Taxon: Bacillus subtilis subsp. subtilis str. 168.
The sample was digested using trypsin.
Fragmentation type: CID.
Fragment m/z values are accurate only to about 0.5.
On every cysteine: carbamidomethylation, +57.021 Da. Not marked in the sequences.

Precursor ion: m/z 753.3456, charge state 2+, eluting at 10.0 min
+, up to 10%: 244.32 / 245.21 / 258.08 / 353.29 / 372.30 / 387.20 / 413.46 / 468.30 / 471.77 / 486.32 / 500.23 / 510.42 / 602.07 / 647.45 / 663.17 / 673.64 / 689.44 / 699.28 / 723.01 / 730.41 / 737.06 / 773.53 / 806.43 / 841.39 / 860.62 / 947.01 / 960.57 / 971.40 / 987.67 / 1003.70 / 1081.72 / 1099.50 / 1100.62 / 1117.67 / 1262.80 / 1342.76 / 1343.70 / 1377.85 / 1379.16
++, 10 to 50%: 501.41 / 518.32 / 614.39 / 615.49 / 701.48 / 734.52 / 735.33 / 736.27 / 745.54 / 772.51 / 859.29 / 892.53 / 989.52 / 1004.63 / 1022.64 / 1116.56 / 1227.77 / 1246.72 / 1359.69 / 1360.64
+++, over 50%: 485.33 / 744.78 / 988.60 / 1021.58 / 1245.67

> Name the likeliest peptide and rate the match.
RVNDESASEQENK
Match probability: 0.99

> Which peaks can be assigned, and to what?
244.32 y2-NH3 | 353.29 b3-NH3 | 372.30 y3-H2O | 468.30 b4-NH3 | 485.33 b4 | 486.32 b4 isotope | 501.41 y4-NH3 | 518.32 y4 | 614.39 b5 | 647.45 y5 | 701.48 b6 | 734.52 y6 | 744.78 p-H2O++ | 772.51 b7 | 773.53 b7 isotope | 892.53 y8 | 960.57 a9 | 988.60 b9 | 989.52 b9 isotope | 1004.63 y9-NH3 | 1021.58 y9 | 1022.64 y9 isotope | 1099.50 b10-NH3 | 1100.62 b10-NH3 isotope | 1116.56 b10 | 1117.67 b10 isotope | 1245.67 b11 | 1246.72 b11 isotope | 1342.76 b12-NH3 | 1359.69 b12